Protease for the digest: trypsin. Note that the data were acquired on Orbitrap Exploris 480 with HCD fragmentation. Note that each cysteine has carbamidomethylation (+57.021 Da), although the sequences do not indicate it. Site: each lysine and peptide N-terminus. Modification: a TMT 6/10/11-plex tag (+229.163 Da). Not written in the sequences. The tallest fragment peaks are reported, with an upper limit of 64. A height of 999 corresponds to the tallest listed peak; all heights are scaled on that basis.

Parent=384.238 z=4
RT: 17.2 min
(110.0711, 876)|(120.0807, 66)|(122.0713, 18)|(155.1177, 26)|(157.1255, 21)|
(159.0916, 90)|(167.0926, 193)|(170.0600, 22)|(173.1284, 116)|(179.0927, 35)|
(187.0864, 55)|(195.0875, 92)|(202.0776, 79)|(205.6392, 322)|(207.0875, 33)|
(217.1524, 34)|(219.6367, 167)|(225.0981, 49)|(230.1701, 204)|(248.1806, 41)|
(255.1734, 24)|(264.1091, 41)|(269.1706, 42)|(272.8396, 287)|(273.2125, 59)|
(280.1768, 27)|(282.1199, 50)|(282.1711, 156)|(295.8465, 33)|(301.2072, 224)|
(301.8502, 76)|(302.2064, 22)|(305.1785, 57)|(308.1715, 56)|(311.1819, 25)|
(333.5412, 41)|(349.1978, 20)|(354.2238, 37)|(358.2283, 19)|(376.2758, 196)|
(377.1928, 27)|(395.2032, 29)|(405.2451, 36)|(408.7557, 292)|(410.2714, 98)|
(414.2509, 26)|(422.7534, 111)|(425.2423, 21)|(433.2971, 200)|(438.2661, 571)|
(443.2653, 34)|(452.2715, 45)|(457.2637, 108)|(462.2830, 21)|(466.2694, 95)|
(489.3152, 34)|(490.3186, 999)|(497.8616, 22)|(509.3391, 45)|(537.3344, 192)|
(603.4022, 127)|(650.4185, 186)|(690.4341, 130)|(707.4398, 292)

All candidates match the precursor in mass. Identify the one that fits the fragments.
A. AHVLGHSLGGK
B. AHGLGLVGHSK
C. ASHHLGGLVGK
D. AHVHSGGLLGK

Answer: A (AHVLGHSLGGK). b and y ions matched in the spectrum: 20 for A, 4 for B, 4 for C and 8 for D.

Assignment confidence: very high
Fragment assignments:
| m/z | ion |
|---|---|
| 110.0711 | immonium H |
| 167.0926 | int. GH-CO |
| 195.0875 | int. GH |
| 207.0875 | int. HS-H2O |
| 217.1524 | y2 2+ |
| 219.6367 | b2 2+ |
| 225.0981 | int. HS |
| 230.1701 | whole tag |
| 264.1091 | int. GHS-H2O |
| 269.1706 | b3 2+ |
| 273.2125 | a1 |
| 282.1199 | int. GHS |
| 282.1711 | b6 3+ |
| 301.2072 | b1 |
| 302.2064 | y4 2+ |
| 308.1715 | int. LGH |
| 311.1819 | b7 3+ |
| 354.2238 | b5 2+ |
| 376.2758 | y1 |
| 395.2032 | int. LGHS |
| 405.2451 | y6-H2O 2+ |
| 410.2714 | a2 |
| 414.2509 | y6 2+ |
| 422.7534 | b6 2+ |
| 433.2971 | y2 |
| 438.2661 | b2 |
| 457.2637 | b7-H2O 2+ |
| 466.2694 | b7 2+ |
| 490.3186 | y3 |
| 509.3391 | a3 |
| 537.3344 | b3 |
| 603.4022 | y4 |
| 650.4185 | b4 |
| 690.4341 | y5 |
| 707.4398 | b5 |